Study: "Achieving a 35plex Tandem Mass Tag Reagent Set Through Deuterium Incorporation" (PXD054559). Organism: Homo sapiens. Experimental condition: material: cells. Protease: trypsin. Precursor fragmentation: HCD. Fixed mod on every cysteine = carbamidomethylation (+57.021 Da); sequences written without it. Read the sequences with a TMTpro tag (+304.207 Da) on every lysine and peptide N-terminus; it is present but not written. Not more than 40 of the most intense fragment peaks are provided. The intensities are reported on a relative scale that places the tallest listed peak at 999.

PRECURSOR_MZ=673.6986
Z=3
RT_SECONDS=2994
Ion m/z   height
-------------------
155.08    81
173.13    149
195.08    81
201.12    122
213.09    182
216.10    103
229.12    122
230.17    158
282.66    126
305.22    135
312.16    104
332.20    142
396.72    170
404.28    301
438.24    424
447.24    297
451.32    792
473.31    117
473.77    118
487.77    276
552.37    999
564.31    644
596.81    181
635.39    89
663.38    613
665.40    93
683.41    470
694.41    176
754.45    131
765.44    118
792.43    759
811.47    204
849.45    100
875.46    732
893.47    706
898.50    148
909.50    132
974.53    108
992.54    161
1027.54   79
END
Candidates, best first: {"VCVETVESGAMTK": 0.99}
Elemental formula: C73[13C]14H149N17[15N]4O28S2 | Monoisotopic mass: 2018.0673 Da | Share of listed intensity explained: 72% | Backbone bonds with an ion: 12 of 12 | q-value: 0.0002 | From protein: Isocitrate dehydrogenase [NADP], mitochondrial (IDH2, P48735) | Residues whose order the peaks leave open: none
Peak assignments:
173.13: TV-CO internal
201.12: TV internal
216.10: SGA internal
229.12: VE internal
305.22: whole tag
404.28: b(1)
451.32: y(1)
552.37: y(2)
564.31: b(2)
635.39: a(3)
663.38: b(3)
665.40: y(3)-H2O
683.41: y(3)
754.45: y(4)
792.43: b(4)
811.47: y(5)
875.46: b(5)-H2O
893.47: b(5)
898.50: y(6)
974.53: b(6)-H2O
992.54: b(6)
1027.54: y(7)